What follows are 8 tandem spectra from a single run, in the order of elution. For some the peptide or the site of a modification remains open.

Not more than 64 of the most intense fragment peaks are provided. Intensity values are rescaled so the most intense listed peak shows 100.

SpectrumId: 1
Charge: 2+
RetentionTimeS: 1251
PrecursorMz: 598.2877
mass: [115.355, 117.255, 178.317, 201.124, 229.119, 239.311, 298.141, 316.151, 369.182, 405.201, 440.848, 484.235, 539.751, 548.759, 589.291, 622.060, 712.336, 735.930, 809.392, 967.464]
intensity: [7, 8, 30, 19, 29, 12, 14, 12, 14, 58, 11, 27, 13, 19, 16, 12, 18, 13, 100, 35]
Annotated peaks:
712.34,y6
809.39,y7
405.20,y7^2+
967.46,y9
548.76,y10^2+
229.12,b2
316.15,b3
484.24,b5
539.75,y10-H2O^2+
298.14,b3-H2O
369.18,b4-H2O
201.12,a2
589.29,precursor-H2O^2+
Top candidate: VESAPHGDVER (confidence 99%)
Calculated mass: 1194.5629 Da | Bond coverage: 5 of 10

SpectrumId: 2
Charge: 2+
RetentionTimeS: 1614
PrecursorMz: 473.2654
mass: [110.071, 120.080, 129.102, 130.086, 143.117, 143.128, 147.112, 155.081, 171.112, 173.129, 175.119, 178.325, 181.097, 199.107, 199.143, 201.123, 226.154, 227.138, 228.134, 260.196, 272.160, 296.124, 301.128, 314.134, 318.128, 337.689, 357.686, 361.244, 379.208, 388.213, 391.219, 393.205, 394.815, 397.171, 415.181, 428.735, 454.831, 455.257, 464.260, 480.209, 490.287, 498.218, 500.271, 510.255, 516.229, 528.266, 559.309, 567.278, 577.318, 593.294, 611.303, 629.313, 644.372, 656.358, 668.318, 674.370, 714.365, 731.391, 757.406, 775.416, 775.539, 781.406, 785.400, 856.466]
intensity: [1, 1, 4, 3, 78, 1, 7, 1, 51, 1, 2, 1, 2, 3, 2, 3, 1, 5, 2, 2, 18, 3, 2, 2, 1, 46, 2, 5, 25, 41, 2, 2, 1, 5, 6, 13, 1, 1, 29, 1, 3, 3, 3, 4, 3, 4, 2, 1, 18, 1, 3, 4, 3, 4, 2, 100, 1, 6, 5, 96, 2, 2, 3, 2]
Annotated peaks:
147.11,y1
260.20,y2
361.24,y3
490.29,y4
577.32,y5
674.37,y6
337.69,y6^2+
775.42,y7
388.21,y7^2+
171.11,b2
272.16,b3
129.10,y1-H2O
130.09,y1-NH3
559.31,y5-H2O
656.36,y6-H2O
757.41,y7-H2O
379.21,y7-H2O^2+
567.28,b6-H2O
668.32,b7-H2O
781.41,b8-H2O
143.12,a2
464.26,precursor-H2O^2+
173.13,internal VT-CO
181.10,internal TP-H2O
199.11,internal TP
201.12,internal VT
296.12,internal PSE-H2O
314.13,internal PSE
318.13,internal SET
415.18,internal TPSE
528.27,internal PSETI
Top candidate: AVTPSETIK (confidence 99%)
Calculated mass: 944.5179 Da | Bond coverage: 7 of 8

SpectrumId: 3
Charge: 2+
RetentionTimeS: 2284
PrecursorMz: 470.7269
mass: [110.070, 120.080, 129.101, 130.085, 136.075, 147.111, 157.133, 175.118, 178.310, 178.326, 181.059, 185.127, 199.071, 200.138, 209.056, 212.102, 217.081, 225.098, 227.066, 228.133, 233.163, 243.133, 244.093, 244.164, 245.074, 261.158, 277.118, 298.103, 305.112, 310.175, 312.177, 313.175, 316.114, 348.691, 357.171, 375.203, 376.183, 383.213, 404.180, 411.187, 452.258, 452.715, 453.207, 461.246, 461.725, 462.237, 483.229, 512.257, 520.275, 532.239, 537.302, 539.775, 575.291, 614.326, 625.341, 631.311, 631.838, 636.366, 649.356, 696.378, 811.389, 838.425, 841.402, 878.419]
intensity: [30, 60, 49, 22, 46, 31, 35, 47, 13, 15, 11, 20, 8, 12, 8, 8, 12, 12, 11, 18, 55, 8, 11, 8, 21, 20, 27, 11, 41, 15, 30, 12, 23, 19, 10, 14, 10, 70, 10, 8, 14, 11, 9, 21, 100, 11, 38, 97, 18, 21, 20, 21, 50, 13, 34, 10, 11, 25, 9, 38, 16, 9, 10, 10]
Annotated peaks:
175.12,y1
312.18,y2
383.21,y3
512.26,y4
625.34,y5
313.18,y5^2+
696.38,y6
348.69,y6^2+
245.07,b2
316.11,b3
227.07,b2-H2O
298.10,b3-H2O
411.19,b4-H2O
217.08,a2
461.73,precursor-H2O^2+
110.07,H immonium
Top candidate: EDALEAHR (confidence 99%)
Calculated mass: 939.4410 Da | Bond coverage: 6 of 7

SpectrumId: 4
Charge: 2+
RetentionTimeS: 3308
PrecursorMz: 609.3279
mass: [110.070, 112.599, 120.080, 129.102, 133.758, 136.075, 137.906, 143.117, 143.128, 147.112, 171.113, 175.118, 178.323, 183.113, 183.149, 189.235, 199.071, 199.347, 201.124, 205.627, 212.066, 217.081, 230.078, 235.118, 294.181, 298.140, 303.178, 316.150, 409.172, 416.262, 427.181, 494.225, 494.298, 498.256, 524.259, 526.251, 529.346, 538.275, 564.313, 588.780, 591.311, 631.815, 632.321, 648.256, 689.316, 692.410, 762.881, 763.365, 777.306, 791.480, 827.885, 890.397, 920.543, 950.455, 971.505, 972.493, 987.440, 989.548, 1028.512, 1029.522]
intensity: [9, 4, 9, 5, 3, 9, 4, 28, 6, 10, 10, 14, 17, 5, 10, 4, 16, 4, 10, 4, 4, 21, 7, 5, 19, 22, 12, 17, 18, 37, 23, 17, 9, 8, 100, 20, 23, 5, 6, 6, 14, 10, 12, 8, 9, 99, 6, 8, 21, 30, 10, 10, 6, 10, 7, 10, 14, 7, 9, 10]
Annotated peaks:
175.12,y1
303.18,y2
416.26,y3
529.35,y4
692.41,y5
791.48,y6
989.55,y8
316.15,b3
427.18,b4
526.25,b5
689.32,b6
298.14,b3-H2O
409.17,b4-H2O
201.12,a2
498.26,a5
199.07,internal SE[Dehydrated]
136.08,Y immonium
Top candidate: EVSE[Dehydrated]VYILQR (confidence 75%); or EVS[Dehydrated]EVYILQR (confidence 10%)
The fragments leave the site open.

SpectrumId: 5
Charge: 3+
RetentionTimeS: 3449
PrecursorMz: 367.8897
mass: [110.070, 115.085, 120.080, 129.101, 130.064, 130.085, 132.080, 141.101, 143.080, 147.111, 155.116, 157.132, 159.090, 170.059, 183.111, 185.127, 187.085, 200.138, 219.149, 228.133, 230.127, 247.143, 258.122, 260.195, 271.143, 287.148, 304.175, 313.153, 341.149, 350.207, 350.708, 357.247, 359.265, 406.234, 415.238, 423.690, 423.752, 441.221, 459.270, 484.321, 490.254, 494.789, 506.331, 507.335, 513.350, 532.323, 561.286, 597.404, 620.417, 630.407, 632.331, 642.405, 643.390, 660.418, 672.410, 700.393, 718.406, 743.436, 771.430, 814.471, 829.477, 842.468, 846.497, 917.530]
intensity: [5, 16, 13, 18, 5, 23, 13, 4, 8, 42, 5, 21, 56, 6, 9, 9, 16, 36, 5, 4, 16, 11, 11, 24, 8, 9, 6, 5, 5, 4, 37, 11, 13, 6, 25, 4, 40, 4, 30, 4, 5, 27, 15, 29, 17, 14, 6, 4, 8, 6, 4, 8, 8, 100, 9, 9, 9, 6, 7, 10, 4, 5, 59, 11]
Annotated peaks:
147.11,y1
260.20,y2
357.25,y3
513.35,y4
660.42,y5
846.50,y6
423.75,y6^2+
917.53,y7
459.27,y7^2+
494.79,y8^2+
185.13,b2
842.47,b7
129.10,y1-H2O
130.09,y1-NH3
643.39,y5-NH3
829.48,y6-NH3
415.24,y6-NH3^2+
157.13,a2
814.47,a7
115.09,internal AA-CO
143.08,internal AA
230.13,internal AW-CO
258.12,internal AW
304.18,internal FR
490.25,internal WFR
120.08,F immonium
159.09,W immonium
Top candidate: IAAWFRPLK (confidence 99%)
Calculated mass: 1100.6495 Da | Bond coverage: 8 of 8

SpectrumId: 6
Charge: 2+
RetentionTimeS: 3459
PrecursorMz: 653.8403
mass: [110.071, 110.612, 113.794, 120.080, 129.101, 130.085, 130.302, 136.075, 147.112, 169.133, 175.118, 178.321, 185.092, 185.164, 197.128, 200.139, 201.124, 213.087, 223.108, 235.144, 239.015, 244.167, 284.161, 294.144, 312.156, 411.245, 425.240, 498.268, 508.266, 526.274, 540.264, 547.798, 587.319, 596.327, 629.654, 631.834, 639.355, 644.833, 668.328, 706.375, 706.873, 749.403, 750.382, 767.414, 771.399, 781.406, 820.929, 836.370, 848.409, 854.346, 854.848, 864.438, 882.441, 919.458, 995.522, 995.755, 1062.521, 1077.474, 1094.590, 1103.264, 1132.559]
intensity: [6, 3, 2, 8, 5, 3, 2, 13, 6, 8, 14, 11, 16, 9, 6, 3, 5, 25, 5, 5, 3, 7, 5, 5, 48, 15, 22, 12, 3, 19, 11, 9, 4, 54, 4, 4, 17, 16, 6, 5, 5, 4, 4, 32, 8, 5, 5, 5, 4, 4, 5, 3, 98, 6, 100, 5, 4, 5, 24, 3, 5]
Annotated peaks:
175.12,y1
411.25,y3
526.27,y4
639.36,y5
767.41,y6
882.44,y7
498.27,y8^2+
1094.59,y9
547.80,y9^2+
596.33,y10^2+
213.09,b2
312.16,b3
425.24,b4
540.26,b5
668.33,b6
781.41,b7
1132.56,b10
508.27,y4-H2O
749.40,y6-H2O
750.38,y6-NH3
864.44,y7-H2O
587.32,y10-H2O^2+
294.14,b3-H2O
185.09,a2
284.16,a3
644.83,precursor-H2O^2+
169.13,internal PV-CO
197.13,internal PV
110.07,H immonium
Top candidate: DPVLDQLDVHR (confidence 99%)
Calculated mass: 1305.6677 Da | Bond coverage: 9 of 10

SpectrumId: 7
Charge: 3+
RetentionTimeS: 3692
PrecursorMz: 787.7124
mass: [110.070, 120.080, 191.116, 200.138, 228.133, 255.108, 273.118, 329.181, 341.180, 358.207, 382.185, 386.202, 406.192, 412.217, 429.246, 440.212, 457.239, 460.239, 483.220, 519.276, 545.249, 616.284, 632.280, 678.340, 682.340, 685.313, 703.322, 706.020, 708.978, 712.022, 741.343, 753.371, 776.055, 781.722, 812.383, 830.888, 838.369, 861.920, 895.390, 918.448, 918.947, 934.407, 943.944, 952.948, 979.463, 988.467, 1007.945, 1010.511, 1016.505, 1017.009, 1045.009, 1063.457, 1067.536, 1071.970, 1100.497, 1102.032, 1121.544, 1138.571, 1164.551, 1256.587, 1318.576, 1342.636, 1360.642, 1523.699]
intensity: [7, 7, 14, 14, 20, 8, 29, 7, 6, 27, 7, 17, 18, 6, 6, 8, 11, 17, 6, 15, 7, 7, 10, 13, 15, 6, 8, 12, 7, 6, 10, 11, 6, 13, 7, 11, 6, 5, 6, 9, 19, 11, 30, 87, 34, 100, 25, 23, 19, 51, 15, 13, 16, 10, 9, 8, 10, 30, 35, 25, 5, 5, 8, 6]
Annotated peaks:
741.34,y6
812.38,y7
1360.64,y12
1102.03,y21^2+
1342.64,y12-H2O
781.72,precursor-H2O^3+
120.08,F immonium
Top candidate: SAAGIASNETVAFSSRAELLVSK, carrying an iron(III) ion in place of three protons (+52.911 Da) at an undetermined site (confidence 40%)

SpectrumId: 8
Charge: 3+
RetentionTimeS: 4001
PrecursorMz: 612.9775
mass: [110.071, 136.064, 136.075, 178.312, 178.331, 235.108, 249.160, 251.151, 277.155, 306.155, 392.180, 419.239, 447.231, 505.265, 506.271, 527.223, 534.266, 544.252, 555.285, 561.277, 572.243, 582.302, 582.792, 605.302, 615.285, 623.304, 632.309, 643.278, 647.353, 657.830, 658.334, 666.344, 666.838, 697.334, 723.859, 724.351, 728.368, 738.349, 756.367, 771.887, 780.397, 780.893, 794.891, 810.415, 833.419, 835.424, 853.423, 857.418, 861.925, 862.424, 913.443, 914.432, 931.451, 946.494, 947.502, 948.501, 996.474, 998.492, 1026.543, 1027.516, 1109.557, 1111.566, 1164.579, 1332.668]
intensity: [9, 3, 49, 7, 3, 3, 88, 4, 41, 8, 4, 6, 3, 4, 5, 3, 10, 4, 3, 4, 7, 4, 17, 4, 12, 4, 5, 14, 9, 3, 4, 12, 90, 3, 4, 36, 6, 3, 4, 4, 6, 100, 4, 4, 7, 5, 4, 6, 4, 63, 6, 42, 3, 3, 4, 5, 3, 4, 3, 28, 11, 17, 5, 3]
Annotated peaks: no assignments
Top candidate: not identified

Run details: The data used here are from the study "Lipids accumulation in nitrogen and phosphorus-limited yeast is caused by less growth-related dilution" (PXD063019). The study covers Yarrowia lipolytica and Rhodotorula toruloides. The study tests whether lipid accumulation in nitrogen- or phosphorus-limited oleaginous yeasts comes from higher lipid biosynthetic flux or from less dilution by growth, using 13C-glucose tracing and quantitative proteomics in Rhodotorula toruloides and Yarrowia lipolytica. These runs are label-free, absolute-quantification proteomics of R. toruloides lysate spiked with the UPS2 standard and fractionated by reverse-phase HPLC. The sample: strain: IFO0880; material: cells; method: label-free data-dependent acquisition, Orbitrap Fusion Lumos. Digestion: trypsin. Peptides were fragmented with HCD.